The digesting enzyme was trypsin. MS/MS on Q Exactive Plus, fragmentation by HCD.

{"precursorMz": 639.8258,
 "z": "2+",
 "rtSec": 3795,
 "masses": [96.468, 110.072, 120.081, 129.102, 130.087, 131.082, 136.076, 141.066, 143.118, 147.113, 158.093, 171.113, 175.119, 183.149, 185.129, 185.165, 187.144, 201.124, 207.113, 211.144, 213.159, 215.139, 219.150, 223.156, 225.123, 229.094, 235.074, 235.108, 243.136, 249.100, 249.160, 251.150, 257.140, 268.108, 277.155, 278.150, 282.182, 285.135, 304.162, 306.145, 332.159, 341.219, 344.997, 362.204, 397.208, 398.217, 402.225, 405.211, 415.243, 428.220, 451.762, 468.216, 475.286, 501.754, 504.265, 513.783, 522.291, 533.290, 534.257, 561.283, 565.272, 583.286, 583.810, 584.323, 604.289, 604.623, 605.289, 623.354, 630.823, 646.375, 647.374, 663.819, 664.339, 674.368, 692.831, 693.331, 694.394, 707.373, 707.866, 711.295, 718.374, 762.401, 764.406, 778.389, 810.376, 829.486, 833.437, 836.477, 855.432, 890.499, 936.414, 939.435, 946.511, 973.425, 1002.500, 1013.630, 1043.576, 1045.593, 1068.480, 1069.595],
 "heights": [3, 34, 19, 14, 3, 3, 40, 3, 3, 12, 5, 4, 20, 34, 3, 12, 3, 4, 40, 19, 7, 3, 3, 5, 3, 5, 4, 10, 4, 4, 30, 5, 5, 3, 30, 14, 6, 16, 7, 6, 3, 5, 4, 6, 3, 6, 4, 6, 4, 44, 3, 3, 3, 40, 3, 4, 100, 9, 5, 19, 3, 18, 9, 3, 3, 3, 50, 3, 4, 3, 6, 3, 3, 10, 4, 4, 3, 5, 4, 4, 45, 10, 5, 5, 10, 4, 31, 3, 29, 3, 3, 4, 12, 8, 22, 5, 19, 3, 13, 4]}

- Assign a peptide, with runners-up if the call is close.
  LYFHIAETER (high)

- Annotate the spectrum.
  m/z 605.29: y5
m/z 718.37: y6
m/z 428.22: y7^2
m/z 136.08: Y immonium
m/z 501.75: y8^2
m/z 110.07: H immonium
m/z 249.16: a2
m/z 277.16: b2
m/z 855.43: y7
m/z 1002.50: y8
m/z 175.12: y1
m/z 120.08: F immonium
m/z 561.28: b4
m/z 583.29: y9^2
m/z 285.14: internal FH
m/z 674.37: b5
m/z 533.29: a4
m/z 304.16: y2
m/z 405.21: y3
m/z 398.22: internal FHI
m/z 251.15: internal HI
m/z 158.09: y1-NH3
m/z 223.16: internal HI-CO
m/z 257.14: internal FH-CO
m/z 534.26: y4
m/z 630.82: parent-H2O^2
m/z 646.38: a5
m/z 185.13: internal IA

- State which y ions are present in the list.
  y1, y2, y3, y4, y5, y6, y7, y8 and y9.

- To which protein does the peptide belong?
  GOLD domain-containing protein (WBGene00305136, A0A8R1V539, Pristionchus pacificus), residues 19 to 28.

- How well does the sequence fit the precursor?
  Error in ppm: -2.6 (calculated m/z 639.8275).